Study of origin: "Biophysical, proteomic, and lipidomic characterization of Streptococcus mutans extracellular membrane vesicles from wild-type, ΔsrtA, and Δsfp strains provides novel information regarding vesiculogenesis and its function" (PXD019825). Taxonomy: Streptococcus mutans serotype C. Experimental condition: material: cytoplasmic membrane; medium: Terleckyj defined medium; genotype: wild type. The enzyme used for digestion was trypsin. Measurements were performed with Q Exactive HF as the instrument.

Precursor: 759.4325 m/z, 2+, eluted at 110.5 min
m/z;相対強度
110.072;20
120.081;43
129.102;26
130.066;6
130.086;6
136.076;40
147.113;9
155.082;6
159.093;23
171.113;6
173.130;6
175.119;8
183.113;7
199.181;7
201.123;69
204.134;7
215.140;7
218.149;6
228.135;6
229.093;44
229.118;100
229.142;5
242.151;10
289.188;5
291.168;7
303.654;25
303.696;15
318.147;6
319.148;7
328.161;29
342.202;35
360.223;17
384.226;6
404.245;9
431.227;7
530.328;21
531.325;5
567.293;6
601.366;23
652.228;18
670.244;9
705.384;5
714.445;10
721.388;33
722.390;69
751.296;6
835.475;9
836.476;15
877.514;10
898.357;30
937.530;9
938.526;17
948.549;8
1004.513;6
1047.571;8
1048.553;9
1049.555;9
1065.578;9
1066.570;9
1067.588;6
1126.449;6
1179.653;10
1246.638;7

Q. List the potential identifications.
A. DLLLQTLPGYLSGK, 99%

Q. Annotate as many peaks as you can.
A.
129.102  y1-H2O
130.086  y1-NH3
136.076  immonium Y
147.113  y1
201.123  a2
204.134  y2
229.118  b2
291.168  y3
318.147  int(PGY)
342.202  b3
431.227  int(LPGY)
721.388  y7

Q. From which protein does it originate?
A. Methionyl-tRNA formyltransferase (fmt, Q8DVK4), residues 175 to 188.

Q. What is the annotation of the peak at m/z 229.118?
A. The ion at m/z 229.118 is b2, corresponding to the first 2 residues (DL), charge 1+.

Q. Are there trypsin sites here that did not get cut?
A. No site was missed.

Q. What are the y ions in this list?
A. y1, y2, y3 and y7.